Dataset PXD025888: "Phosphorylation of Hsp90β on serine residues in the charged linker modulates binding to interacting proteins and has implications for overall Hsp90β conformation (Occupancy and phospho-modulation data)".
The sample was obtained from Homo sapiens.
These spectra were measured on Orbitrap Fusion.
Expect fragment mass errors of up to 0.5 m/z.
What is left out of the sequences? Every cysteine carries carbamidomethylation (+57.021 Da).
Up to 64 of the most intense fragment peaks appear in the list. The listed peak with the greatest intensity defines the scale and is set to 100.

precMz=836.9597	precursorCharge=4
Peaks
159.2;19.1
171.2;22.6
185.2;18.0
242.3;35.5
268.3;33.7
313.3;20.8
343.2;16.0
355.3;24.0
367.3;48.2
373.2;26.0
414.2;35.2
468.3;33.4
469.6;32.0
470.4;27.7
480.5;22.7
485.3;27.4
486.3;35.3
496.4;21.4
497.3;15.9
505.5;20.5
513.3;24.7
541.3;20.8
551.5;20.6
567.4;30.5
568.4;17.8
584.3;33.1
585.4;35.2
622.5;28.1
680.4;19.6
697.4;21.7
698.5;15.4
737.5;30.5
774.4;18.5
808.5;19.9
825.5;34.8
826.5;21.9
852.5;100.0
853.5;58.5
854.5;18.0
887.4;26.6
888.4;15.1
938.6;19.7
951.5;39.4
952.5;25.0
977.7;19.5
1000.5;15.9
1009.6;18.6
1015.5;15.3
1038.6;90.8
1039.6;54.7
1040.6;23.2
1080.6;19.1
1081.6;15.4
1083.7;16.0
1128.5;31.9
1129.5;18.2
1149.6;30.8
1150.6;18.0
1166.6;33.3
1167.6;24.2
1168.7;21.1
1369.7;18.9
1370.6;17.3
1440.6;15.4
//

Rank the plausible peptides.
VADNLAIQLAAVTEDK(+8)YEILQSVDDAAIVIK(+8) - confident

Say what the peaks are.
171.2  b2
268.3  y2
367.3  y3
480.5  y4
485.3  a5
505.5  b10^2+
513.3  b5
551.5  y5
584.3  b6
622.5  y6
680.4  b7-17
697.4  b7
737.5  y7
808.5  b8-17
825.5  b8
826.5  b8 isotope
852.5  y8
853.5  y8 isotope
938.6  b9
951.5  y9
952.5  y9 isotope
1009.6  b10
1038.6  y10
1039.6  y10 isotope
1080.6  b11
1081.6  b11 isotope
1083.7  y19^2+
1149.6  y11-17
1150.6  y11-17 isotope
1166.6  y11
1167.6  y11 isotope

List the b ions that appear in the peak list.
b2, b5, b6, b7, b8, b9, b10 and b11.

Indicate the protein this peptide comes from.
Interleukin enhancer-binding factor 3 (ILF3, Q12906), residues 128 to 158.

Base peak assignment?
m/z 852.5 corresponds to y8, i.e. the last 8 residues (DDAAIVIK), charge 1+.